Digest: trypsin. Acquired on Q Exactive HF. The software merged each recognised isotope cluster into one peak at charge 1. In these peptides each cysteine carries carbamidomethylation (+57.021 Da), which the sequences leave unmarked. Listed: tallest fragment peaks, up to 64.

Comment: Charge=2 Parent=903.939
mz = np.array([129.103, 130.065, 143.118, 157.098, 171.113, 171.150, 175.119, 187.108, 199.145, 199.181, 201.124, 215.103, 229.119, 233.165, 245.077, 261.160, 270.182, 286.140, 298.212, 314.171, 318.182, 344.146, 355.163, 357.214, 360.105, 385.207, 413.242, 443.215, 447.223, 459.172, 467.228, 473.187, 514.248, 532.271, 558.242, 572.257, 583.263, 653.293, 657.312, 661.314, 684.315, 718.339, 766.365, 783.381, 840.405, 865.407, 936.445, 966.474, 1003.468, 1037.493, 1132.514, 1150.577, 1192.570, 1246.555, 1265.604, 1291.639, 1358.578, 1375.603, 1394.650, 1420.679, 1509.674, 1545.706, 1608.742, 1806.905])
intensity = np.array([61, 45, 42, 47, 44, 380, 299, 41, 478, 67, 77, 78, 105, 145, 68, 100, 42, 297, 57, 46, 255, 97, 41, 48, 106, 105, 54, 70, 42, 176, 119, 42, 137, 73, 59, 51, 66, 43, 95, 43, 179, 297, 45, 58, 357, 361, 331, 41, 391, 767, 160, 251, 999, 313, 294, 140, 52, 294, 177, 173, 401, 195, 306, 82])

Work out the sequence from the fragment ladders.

The 2+ precursor at m/z 903.939 corresponds to a neutral mass of 1805.863 Da.

Stepping through the y ions from the C-terminus, beginning from water plus a proton (19.018):
y1 175.119: +156.101 = R
y 532.271: +357.152 = a gap (residues unknown)
y 661.314: +129.043 = E
y 718.339: +57.025 = G
y 865.407: +147.068 = F
y 936.445: +71.038 = A
y 1037.493: +101.048 = T
y 1150.577: +113.084 = L/I
y 1265.604: +115.027 = D
y 1394.650: +129.046 = E
y 1509.674: +115.024 = D
y 1608.742: +99.068 = V
What is left from the last y ion to MH+: 198.13 = maybe V + V

Reading the b ions from the N-terminus, with a proton (1.007) as the start:
b2 199.145: +198.138 = maybe V + V
b3 298.212: +99.067 = V
b4 413.242: +115.030 = D
b6 657.312: +244.070 = perhaps D + E, or M(+15.99) + P (order unknown)

Putting the steps together: (198.138 Da)VDEDLTAFGE(357.152 Da)R. This is not a full sequence. Any L could be I.

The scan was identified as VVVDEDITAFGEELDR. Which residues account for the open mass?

- VV: calculated 198.137, observed 198.138
- ELD: calculated 357.154, observed 357.152
Total: 1805.868 Da calculated, 1805.863 Da from the precursor.

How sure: near certain
Peak annotations: 1037.49 -> y(9); 199.15 -> b(2); 1509.67 -> y(13); 171.15 -> a(2); 865.41 -> y(7); 936.45 -> y(8); 1608.74 -> y(14); 175.12 -> y(1); 718.34 -> y(6); 1265.60 -> y(11); 1150.58 -> y(10); 1394.65 -> y(12); 459.17 -> VDED internal; 360.11 -> DED internal; 229.12 -> DI internal; 344.15 -> VDE internal; 657.31 -> b(6); 215.10 -> VD internal; 201.12 -> DI-CO internal; 532.27 -> y(4); 443.22 -> VVDE internal; 245.08 -> DE internal; 298.21 -> b(3); 413.24 -> b(4); 314.17 -> VVD internal; 661.31 -> y(5); 473.19 -> DEDI internal; 187.11 -> VD-CO internal